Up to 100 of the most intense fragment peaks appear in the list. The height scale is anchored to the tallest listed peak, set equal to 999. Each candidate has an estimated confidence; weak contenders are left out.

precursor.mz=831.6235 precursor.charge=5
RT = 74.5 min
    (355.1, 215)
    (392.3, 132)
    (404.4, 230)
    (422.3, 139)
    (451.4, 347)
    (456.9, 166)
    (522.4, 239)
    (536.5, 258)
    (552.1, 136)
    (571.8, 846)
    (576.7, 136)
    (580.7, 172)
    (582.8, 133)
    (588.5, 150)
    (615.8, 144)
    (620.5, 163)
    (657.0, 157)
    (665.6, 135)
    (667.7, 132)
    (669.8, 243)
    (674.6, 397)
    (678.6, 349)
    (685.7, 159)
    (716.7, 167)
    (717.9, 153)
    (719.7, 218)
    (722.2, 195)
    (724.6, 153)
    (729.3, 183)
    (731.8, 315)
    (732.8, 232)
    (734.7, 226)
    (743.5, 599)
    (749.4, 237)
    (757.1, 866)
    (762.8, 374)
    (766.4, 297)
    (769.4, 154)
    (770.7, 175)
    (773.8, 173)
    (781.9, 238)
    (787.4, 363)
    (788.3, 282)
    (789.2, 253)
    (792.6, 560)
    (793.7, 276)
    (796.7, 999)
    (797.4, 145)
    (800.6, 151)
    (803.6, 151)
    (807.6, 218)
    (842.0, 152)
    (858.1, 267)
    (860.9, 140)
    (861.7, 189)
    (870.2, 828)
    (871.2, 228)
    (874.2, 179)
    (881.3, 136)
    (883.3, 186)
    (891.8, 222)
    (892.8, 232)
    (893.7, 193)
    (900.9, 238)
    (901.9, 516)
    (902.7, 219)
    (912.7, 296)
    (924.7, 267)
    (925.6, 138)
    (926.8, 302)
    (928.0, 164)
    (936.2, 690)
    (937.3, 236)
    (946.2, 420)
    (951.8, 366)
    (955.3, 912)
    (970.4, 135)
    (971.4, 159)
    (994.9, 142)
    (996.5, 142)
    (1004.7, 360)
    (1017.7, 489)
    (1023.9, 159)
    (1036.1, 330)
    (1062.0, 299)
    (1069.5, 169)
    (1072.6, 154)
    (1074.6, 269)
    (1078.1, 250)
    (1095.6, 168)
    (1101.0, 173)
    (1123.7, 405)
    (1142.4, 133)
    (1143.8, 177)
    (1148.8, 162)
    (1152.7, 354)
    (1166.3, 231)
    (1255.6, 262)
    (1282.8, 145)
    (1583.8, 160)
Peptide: [+304.2054]-FQSSAVM[+15.9949]ALQEASEAYLVGLFEDTNLC[+57.0215]AIH[+15.9949]AK[+304.2054] 65%; or none of these 35%
Observed mass: 4153.081 Da
Explained peaks:
796.7,y11^2
955.3,y14^2
870.2,y12^2
1017.7,b16^2
1123.7,b18^2
674.6,y9^2
1004.7,y15^2
451.4,y1
926.8,y13^2
924.7,b6 or y22^3
1255.6,b9
522.4,y2
1583.8,b12
1142.4,b8 or y17^2

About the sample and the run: This sample is of Rattus rattus origin. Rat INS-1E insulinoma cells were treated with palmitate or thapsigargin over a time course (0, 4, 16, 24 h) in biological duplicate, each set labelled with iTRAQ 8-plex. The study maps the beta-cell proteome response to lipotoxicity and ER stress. Sample conditions: material: INS-1E insulinoma cells; strain: INS-1E. The proteins had been digested by trypsin. Instrument: LTQ Orbitrap Velos (fragmentation by CID). Fragments were measured at unit resolution, so match them within 0.5 m/z.